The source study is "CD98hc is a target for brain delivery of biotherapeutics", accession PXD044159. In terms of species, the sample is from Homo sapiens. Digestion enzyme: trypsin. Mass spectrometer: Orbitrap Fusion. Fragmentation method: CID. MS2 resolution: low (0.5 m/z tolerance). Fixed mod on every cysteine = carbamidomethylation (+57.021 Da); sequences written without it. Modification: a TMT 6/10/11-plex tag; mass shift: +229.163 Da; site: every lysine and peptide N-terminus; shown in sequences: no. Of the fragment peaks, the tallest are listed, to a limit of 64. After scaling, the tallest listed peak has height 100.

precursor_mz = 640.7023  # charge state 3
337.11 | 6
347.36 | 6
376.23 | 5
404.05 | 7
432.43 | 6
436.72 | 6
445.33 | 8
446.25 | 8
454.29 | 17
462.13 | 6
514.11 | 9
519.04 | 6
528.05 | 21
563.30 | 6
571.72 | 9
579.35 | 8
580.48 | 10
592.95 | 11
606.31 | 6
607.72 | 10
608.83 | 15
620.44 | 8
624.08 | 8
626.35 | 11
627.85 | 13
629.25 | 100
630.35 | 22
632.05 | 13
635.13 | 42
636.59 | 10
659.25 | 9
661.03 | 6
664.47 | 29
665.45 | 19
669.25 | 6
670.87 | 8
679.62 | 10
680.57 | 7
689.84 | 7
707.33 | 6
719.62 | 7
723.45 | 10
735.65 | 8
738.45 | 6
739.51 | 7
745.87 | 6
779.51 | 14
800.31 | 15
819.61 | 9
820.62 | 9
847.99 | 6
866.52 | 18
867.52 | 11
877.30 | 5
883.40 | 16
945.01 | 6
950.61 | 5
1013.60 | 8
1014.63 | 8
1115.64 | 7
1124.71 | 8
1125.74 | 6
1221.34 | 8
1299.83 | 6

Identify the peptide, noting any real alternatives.
RPLPLTFSDTLQFR
Confidence: 0.99
Runners-up: none in contention

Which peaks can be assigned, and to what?
mz,ion
563.30,y4
664.47,y5
779.51,y6
866.52,y7
1013.60,y8
719.62,y12^2+
347.36,b4^2+
404.05,b5^2+
454.29,b6^2+
528.05,b7^2+
571.72,b8^2+
629.25,b9^2+
679.62,b10^2+
800.31,b12^2+
579.35,b3-NH3
519.04,b7-H2O^2+
635.13,p-H2O^3+
867.52,y7 isotope

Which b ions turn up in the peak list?
b4, b5, b6, b7, b8, b9, b10 and b12.

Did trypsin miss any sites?
No missed sites.

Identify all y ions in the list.
y4, y5, y6, y7, y8 and y12.

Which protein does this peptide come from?
Unconventional myosin-If (MYO1F, O00160), residues 865 to 878.